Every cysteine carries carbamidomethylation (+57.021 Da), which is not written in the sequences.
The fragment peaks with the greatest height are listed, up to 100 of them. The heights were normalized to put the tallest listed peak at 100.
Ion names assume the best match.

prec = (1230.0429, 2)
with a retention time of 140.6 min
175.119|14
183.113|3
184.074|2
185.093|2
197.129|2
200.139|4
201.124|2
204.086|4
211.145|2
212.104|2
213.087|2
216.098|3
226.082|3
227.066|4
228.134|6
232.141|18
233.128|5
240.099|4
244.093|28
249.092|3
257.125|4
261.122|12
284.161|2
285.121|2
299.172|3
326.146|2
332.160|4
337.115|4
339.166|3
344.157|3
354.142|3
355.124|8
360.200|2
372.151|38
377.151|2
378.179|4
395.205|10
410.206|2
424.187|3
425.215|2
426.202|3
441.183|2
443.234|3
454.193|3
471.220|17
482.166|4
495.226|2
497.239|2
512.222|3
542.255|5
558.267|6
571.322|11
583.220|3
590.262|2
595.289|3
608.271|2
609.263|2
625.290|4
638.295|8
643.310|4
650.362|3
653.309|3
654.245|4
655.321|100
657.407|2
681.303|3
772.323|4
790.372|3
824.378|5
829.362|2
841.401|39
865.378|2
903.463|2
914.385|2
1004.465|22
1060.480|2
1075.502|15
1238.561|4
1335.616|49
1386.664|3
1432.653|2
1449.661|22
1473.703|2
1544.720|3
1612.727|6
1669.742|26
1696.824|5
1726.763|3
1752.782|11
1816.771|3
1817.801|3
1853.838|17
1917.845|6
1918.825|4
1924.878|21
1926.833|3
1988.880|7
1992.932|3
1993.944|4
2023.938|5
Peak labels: 175.119: y1, 200.139: internal QV-CO, 212.104: internal NP, 216.098: a2, 226.082: b2-H2O, 227.066: b2-NH3, 228.134: internal QV, 232.141: y2, 233.128: internal PY-CO, 244.093: b2, 249.092: internal TM(ox), 257.125: internal QQ, 261.122: internal PY, 299.172: internal QVA, 332.160: internal PYA, 344.157: a3, 354.142: b3-H2O, 355.124: b3-NH3, 372.151: b3, 377.151: internal ATM(ox)G, 378.179: y3-NH3, 395.205: y3, 424.187: internal PYY, 454.193: b4-NH3, 471.220: b4, 495.226: internal PYAY, 542.255: b5, 558.267: y4, 625.290: b6-H2O, 638.295: y5-NH3, 643.310: b6, 655.321: y5, 681.303: internal PYAYW, 772.323: b7-H2O, 824.378: y6-NH3, 841.401: y6, 1004.465: y7, 1075.502: y8, 1238.561: y9, 1335.616: y10, 1449.661: y11, 1612.727: y12, 1669.742: y13, 1752.782: y14-CH4SO, 1816.771: y14, 1853.838: y15-CH4SO, 1917.845: y15, 1924.878: y16-CH4SO, 1988.880: y16, 2023.938: y17-CH4SO
Candidate peptides:
#1 DQQVATM(ox)GYNPYAYWPYYGR - almost certain, 99%
Chemical formula: C114H151N27O33S | Calculated mass: 2458.0688 Da | Error: +1.0 ppm | Source protein: Uncharacterized protein (C48E7.1, O02082) | Observed mass: 2458.071 Da | Stretches of unproven order: D1-Q2

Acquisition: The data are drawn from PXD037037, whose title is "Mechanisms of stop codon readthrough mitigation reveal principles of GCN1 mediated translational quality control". Organisms in this study: Caenorhabditis elegans and Homo sapiens. The digest was prepared with trypsin. Peptides were fragmented with HCD and the spectra were recorded on Q Exactive HF.